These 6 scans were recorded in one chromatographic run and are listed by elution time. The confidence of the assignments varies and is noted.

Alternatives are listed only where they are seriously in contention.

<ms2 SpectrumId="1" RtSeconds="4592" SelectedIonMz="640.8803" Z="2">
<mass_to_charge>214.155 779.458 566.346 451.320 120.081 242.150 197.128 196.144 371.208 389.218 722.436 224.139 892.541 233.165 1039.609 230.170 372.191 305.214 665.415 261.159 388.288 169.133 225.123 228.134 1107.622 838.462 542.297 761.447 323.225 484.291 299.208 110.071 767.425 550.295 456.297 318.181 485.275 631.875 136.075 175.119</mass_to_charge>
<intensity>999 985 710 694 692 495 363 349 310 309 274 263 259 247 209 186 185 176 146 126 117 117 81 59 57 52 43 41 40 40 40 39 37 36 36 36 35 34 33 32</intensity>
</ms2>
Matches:
1) QIFLGGVDK(tmtpro), confident, 99%
PTMs: a TMTpro tag on K9 | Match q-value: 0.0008 | Protein: ADP/ATP translocase 2 (Slc25a5, P51881)
Peaks accounted for: 451.320 [y1], 566.346 [y2], 665.415 [y3], 722.436 [y4], 779.458 [y5], 892.541 [y6], 1039.609 [y7], 242.150 [b2], 389.218 [b3], 761.447 [y5-H2O], 224.139 [b2-H2O], 225.123 [b2-NH3], 371.208 [b3-H2O], 372.191 [b3-NH3], 484.291 [b4-H2O], 485.275 [b4-NH3], 542.297 [b5-NH3], 214.155 [a2], 631.875 [p-H2O^2], 228.134 [int(LGG)], 233.165 [int(IF-CO)], 261.159 [int(IF)], 318.181 [int(FLG)], 120.081 [imm. F], 305.214 [tag ion]

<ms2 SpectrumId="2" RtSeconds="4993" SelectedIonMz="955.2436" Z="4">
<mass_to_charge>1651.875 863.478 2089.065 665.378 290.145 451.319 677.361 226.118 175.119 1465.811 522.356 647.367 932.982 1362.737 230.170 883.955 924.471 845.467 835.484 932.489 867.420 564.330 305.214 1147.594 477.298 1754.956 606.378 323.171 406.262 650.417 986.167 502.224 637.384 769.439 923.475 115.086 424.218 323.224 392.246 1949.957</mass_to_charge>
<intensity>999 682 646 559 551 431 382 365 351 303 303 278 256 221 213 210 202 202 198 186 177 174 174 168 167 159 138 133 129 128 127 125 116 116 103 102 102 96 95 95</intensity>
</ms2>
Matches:
1) (tmtpro)-TASTPTPPQTGGSLEPQPN(deam)GESPQVAVIIRPDDR, likely, 80%
Peaks accounted for: 175.119 [y1], 290.145 [y2], 502.224 [y4], 1465.811 [y13], 1651.875 [y15], 883.955 [y16^2], 932.489 [y17^2], 2089.065 [y19], 406.262 [b1], 477.298 [b2], 564.330 [b3], 665.378 [b4], 863.478 [b6], 923.475 [y17-H2O^2], 647.367 [b4-H2O], 845.467 [b6-H2O], 637.384 [a4], 835.484 [a6], 226.118 [int(PQ)], 323.171 [int(PPQ)], 424.218 [int(TPPQ)], 305.214 [tag ion]

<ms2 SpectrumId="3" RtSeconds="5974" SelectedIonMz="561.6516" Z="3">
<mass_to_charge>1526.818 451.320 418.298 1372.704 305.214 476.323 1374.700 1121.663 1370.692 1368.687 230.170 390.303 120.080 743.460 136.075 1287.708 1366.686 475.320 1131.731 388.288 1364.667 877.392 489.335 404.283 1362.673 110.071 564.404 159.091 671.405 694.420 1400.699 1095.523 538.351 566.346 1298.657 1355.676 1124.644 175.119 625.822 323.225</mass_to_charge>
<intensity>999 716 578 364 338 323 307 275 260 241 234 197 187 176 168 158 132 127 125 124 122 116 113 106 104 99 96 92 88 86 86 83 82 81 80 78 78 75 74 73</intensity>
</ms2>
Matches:
1) (tmtpro)-VIAC(cam)FDSLK(tmtpro) plus a sodium ion in place of a proton (+21.982 Da), site not determined, likely, 75%
Peaks accounted for: 451.320 [y1], 564.404 [y2], 1095.523 [y6], 404.283 [b1], 120.080 [imm. F], 305.214 [tag ion]

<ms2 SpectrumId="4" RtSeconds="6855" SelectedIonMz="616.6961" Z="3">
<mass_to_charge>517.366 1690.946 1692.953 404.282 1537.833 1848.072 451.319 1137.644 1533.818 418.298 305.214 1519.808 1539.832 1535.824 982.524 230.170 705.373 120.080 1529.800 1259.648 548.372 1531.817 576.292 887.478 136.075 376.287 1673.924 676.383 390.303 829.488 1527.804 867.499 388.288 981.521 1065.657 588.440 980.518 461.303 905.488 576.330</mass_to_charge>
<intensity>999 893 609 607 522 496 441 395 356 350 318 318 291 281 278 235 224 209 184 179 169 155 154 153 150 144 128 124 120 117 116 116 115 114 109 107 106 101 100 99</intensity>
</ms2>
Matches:
1) (tmtpro)-IIQLLDDYPK(tmtpro), carrying a sodium ion in place of a proton (+21.982 Da) at an undetermined site, possible, 40%
Peaks accounted for: 451.319 [y1], 548.372 [y2], 418.298 [b1], 1137.644 [b7], 390.303 [a1], 1848.072 [p], 136.075 [imm. Y], 305.214 [tag ion]

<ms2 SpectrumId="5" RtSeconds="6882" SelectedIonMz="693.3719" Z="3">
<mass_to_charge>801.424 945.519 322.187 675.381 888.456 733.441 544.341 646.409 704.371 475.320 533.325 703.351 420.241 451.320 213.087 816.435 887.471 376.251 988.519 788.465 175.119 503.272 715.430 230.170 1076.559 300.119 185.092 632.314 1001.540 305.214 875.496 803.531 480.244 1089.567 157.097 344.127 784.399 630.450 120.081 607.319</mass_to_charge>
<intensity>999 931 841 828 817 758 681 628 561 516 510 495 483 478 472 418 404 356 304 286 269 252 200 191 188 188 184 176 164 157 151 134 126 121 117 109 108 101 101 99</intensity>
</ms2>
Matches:
1) (tmtpro)-DILSPDMISPPLGDFR isolated at M+1, confident, 99%
PTMs: a TMTpro tag on the N-terminus | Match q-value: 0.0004 | Protein: Cdc42 effector protein 3 (Cdc42ep3, Q9CQC5)
Peaks accounted for: 175.119 [y1], 322.187 [y2], 607.319 [y5], 704.371 [y6], 801.424 [y7], 888.456 [y8], 1001.540 [y9], 420.241 [b1], 533.325 [b2], 646.409 [b3], 733.441 [b4], 945.519 [b6], 1076.559 [b7], 784.399 [y7-NH3], 715.430 [b4-H2O], 157.097 [int(SP-CO)], 185.092 [int(SP)], 213.087 [int(PD)], 300.119 [int(SPD)], 344.127 [int(PDM)], 480.244 [int(PPLGD)], 120.081 [imm. F], 305.214 [tag ion]

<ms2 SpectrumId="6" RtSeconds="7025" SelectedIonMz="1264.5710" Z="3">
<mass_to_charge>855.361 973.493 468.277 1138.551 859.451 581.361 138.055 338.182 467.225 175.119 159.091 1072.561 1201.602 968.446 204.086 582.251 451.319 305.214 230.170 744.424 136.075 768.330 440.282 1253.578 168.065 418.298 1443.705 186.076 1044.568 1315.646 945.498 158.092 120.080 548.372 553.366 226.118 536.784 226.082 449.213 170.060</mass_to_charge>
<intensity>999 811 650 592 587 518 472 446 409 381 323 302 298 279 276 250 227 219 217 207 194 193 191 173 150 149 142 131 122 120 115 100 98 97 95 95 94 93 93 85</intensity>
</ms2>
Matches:
1) (tmtpro)-YIYDNVENQWQEFDM(ox)NQDGLISWDEYR isolated at M+1, probable, 85%
2) (tmtpro)-YIYDNVENQW(ox)QEFDMNQDGLISWDEYR isolated at M+1, unlikely, 10%
The peaks do not settle the modification site.
PTMs: a TMTpro tag on the N-terminus and oxidation on M15 | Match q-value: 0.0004 | Protein: Calumenin (Calu, Q6XLQ8)
Peaks accounted for (best match): 175.119 [y1], 338.182 [y2], 467.225 [y3], 582.251 [y4], 768.330 [y5], 855.361 [y6], 968.446 [y7], 1138.551 [y9], 1253.578 [y10], 468.277 [b1], 581.361 [b2], 744.424 [b3], 859.451 [b4], 973.493 [b5], 1072.561 [b6], 1201.602 [b7], 1315.646 [b8], 1443.705 [b9], 158.092 [y1-NH3], 449.213 [y3-H2O], 440.282 [a1], 553.366 [a2], 945.498 [a5], 1044.568 [a6], 120.080 [imm. F], 136.075 [imm. Y], 159.091 [imm. W], 305.214 [tag ion]

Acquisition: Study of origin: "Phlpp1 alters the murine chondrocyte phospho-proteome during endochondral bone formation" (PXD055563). Source species: Mus musculus. Sample conditions: material: chondrocytes; extract: total protein (unenriched); fraction: 04. The sample was digested using trypsin. Spectra from Orbitrap Fusion Lumos.